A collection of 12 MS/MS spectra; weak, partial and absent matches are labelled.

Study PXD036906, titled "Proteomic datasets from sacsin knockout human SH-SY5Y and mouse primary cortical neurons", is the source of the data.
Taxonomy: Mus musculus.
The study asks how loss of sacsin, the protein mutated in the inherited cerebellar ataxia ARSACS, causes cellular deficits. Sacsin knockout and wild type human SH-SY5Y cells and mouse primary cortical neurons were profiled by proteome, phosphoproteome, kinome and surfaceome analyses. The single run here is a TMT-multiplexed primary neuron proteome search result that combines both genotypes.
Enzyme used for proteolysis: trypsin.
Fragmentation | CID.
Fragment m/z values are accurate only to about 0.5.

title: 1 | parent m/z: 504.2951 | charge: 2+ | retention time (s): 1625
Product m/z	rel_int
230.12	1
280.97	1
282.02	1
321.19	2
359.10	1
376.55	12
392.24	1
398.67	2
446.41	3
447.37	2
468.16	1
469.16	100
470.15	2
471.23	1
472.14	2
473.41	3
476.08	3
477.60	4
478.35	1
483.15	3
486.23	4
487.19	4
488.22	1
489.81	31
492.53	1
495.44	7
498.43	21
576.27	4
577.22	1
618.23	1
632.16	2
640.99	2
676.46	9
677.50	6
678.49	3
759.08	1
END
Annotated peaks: none
ID: unidentified

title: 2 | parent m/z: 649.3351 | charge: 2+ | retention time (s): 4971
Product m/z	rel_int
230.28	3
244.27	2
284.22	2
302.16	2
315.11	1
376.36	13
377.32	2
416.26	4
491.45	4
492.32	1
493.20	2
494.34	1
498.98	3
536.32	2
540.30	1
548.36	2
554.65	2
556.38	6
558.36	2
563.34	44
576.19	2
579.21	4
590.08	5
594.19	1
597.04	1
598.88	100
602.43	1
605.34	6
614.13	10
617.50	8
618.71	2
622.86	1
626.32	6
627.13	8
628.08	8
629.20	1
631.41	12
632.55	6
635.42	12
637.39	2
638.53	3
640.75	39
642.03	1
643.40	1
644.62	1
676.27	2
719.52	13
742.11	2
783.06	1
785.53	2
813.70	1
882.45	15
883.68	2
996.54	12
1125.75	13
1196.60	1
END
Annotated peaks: none
ID: no reliable match

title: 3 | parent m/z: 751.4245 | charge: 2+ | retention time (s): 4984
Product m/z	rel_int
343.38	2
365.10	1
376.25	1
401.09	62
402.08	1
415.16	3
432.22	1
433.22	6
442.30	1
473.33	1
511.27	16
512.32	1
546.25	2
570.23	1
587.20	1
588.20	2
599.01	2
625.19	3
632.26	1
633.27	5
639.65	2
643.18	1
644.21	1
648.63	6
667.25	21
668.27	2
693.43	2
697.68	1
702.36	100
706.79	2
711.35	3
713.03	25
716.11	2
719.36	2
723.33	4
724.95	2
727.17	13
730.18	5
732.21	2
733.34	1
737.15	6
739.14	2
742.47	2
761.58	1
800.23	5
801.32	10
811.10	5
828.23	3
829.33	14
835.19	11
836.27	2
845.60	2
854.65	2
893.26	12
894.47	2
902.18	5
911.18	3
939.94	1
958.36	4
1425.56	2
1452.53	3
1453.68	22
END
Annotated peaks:
511.27: b3-H3PO4
512.32: b3-H3PO4 isotope
667.25: y4
668.27: y4 isotope
702.36: prec-H3PO4++
737.15: b5-H3PO4
742.47: prec-H2O++
835.19: b5
836.27: b5 isotope
893.26: y6
ID: (tmt)-LVS(ph)PEPPPK(tmt)
Conf.: probable, 90%
Not ruled out: none

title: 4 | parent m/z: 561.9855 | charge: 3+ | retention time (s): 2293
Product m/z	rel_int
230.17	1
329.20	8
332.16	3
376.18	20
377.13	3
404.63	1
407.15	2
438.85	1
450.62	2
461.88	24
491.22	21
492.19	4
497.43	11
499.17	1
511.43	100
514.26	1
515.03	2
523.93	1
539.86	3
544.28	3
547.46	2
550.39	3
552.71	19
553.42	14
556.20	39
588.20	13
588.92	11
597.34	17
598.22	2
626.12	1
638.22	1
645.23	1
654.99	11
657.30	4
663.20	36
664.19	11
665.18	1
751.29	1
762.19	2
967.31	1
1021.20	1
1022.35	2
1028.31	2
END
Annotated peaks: none
ID: no peptide assigned

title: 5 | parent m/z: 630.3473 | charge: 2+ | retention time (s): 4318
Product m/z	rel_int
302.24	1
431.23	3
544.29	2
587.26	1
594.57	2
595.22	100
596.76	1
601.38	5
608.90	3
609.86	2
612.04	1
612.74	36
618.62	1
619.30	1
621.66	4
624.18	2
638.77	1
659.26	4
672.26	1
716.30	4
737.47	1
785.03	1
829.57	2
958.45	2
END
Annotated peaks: none
ID: unknown

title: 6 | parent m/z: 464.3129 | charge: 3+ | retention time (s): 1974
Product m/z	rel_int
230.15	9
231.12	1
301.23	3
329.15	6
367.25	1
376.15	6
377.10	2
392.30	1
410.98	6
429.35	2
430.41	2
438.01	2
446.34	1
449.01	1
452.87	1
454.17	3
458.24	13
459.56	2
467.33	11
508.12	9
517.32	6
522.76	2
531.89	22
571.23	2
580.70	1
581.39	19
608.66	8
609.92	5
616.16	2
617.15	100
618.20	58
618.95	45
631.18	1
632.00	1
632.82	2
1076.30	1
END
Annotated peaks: none
ID: none found

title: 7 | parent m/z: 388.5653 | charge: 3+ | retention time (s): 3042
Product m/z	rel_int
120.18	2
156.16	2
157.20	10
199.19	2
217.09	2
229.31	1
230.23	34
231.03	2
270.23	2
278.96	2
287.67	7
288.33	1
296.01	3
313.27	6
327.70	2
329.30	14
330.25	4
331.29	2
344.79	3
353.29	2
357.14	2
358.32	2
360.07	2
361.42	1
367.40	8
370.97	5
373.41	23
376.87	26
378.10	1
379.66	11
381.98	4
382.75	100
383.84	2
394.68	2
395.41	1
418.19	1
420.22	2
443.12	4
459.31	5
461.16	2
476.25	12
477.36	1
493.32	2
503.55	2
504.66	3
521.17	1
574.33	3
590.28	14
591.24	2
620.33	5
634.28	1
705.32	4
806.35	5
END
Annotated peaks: none
ID: unknown

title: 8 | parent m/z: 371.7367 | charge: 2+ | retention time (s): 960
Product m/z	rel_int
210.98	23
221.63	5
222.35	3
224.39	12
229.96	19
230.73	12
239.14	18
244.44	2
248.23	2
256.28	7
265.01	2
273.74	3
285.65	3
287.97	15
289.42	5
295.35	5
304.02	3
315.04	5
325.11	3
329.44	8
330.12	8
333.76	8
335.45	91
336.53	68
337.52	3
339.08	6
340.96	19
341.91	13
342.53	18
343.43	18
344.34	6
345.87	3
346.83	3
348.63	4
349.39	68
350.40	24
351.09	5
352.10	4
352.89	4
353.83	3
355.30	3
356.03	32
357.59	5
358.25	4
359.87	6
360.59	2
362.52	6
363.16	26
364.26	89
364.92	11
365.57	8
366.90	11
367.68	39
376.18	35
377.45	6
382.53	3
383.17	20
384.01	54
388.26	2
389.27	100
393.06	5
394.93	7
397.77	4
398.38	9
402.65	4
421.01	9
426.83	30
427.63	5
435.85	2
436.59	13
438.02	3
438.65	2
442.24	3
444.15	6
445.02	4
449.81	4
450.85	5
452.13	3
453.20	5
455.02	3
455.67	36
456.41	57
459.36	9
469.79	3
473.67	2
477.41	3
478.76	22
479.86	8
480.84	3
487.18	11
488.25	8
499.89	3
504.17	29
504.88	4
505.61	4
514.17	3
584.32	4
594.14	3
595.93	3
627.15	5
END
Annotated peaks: none
ID: none found

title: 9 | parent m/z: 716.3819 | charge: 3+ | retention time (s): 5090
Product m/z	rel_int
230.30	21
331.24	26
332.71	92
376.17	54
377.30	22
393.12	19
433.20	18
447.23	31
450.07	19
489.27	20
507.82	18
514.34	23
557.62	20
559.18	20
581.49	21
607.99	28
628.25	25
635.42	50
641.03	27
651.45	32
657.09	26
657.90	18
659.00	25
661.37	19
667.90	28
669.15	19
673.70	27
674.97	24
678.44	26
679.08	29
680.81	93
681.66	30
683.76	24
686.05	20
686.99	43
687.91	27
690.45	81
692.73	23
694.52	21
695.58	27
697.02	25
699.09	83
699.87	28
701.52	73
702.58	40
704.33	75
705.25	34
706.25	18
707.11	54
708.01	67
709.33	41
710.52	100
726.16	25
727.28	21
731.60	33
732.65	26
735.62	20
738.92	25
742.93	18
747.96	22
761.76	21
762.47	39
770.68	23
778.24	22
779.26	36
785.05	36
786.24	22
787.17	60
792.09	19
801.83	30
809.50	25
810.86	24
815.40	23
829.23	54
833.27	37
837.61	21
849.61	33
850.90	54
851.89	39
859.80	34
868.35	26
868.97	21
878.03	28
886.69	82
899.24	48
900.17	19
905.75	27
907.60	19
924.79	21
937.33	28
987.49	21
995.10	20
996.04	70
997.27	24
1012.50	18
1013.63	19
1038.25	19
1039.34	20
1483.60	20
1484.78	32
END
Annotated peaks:
331.24: y2
332.71: y5++
710.52: prec-H2O+++
779.26: y6
859.80: y15++
987.49: b16++
1012.50: b7
ID: (tmt)-AEENLLLVLGSDMSDRR
Conf.: uncertain, 55%
Not ruled out: none

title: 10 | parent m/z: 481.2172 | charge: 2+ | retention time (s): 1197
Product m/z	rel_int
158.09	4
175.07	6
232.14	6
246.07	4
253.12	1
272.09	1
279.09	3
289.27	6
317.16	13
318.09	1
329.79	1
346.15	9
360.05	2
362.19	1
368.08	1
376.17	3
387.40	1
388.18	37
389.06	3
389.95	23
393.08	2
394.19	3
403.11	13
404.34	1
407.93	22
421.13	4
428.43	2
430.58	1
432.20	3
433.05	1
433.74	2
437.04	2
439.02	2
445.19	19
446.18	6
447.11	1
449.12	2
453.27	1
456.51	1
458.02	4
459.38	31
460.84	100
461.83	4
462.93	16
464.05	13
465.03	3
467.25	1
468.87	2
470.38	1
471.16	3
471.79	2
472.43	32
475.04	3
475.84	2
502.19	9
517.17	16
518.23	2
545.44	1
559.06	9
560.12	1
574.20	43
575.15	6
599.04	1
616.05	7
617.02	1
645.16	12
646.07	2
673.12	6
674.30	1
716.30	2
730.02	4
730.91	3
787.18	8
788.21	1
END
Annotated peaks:
175.07: y1
403.11: y3 or b3
472.43: prec-H2O++
559.06: b4 or y4
645.16: a5
673.12: b5
674.30: b5 isotope
787.18: b6
788.21: b6 isotope
ID: (ac)-MNDRNNR
Conf.: probable, 85%
Not ruled out: none

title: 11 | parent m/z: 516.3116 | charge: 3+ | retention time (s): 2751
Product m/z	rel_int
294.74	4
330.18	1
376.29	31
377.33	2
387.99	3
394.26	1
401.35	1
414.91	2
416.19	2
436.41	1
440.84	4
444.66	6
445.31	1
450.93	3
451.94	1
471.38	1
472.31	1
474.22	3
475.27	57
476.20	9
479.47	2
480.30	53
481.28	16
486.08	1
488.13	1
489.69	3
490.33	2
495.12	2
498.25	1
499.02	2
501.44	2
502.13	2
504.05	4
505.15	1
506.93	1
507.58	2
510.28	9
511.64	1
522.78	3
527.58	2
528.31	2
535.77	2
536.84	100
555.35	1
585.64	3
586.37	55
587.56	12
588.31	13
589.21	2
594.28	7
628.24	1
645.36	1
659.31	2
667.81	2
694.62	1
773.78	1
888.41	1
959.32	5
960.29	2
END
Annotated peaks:
294.74: y3++
376.29: y1
377.33: y1 isotope
387.99: b2
444.66: y7++
475.27: y2
476.20: y2 isotope
480.30: b9++
510.28: prec-H2O+++
522.78: y9-H2O++
536.84: b10++
586.37: b11++
588.31: y3
589.21: y3 isotope
659.31: b5
959.32: b9
960.29: b9 isotope
ID: (tmt)-GTPSSATAGLVK(tmt)
Conf.: probable, 95%
Not ruled out: none

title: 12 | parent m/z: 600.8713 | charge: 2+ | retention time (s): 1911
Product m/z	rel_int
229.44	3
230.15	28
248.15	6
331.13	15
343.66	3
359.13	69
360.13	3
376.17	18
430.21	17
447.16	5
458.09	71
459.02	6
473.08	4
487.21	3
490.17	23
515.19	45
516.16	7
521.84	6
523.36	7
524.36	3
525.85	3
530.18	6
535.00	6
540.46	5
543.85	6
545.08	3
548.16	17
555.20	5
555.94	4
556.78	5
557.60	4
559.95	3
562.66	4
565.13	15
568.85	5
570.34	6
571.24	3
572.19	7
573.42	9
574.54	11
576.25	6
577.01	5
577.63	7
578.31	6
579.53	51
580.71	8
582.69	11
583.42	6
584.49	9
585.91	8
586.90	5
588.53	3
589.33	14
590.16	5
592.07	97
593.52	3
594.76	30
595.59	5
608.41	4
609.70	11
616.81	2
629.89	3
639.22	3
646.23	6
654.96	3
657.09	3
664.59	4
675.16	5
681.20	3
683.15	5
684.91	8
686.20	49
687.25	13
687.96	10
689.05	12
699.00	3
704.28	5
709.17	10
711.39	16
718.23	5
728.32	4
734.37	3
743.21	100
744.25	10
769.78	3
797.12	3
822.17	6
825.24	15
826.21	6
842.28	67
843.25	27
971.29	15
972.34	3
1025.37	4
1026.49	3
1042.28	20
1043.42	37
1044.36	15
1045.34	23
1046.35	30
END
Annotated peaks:
331.13: a1
359.13: b1
360.13: b1 isotope
376.17: y1
430.21: a2
458.09: b2
459.02: b2 isotope
487.21: a3
490.17: y2
515.19: b3
516.16: b3 isotope
572.19: y3-NH3
589.33: y3
590.16: y3 isotope
592.07: prec-H2O++
686.20: y4
687.25: y4 isotope
711.39: b5
743.21: y5
744.25: y5 isotope
825.24: b6
826.21: b6 isotope
842.28: y6
843.25: y6 isotope
ID: (tmt)-EVGPVNK(tmt)
Conf.: probable, 85%
Not ruled out: none